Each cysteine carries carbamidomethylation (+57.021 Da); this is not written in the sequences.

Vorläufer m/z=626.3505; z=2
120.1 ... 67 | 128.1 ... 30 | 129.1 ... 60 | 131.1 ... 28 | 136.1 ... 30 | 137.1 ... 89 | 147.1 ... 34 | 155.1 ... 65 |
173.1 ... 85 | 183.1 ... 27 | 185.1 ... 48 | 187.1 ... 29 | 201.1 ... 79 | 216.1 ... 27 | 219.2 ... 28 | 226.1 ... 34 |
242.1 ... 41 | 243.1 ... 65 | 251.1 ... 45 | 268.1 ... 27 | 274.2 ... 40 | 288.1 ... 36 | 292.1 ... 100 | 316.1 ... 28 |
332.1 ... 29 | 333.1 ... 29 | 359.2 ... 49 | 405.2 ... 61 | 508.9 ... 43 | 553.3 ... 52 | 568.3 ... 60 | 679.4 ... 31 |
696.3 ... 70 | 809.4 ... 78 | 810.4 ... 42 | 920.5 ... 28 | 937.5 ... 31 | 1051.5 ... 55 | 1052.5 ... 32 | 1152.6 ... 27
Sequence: VTNQLQYLHK(+8.01)
Certainty: 0.99
Modified residues: a heavy SILAC label on K10; Elemental formula: C50[13C]6H90N14[15N]2O16; Calculated mass: 1250.6863 Da; Error: +0.1 ppm; Protein's organism: Homo sapiens; Precursor neutral mass: 1250.686 Da; Stretches of unproven order: none
Peak assignments: 155.1 y1, 292.1 y2, 405.2 y3, 568.3 y4, 696.3 y5, 809.4 y6, 937.5 y7, 1051.5 y8, 1152.6 y9, 201.1 b2, 137.1 y1-H2O, 274.2 y2-H2O, 920.5 y7-NH3, 183.1 b2-H2O, 173.1 a2, 136.1 immonium Y, 810.4 y6 isotope, 1052.5 y8 isotope

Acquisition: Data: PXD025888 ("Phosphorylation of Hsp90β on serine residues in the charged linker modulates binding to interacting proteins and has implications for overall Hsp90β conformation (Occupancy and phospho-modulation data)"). The sample was taken from Homo sapiens. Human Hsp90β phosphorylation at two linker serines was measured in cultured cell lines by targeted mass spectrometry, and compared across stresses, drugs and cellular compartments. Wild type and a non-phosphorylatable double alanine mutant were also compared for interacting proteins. What were the spectra measured on? Orbitrap Fusion. MS2 resolution: low (0.5 m/z tolerance).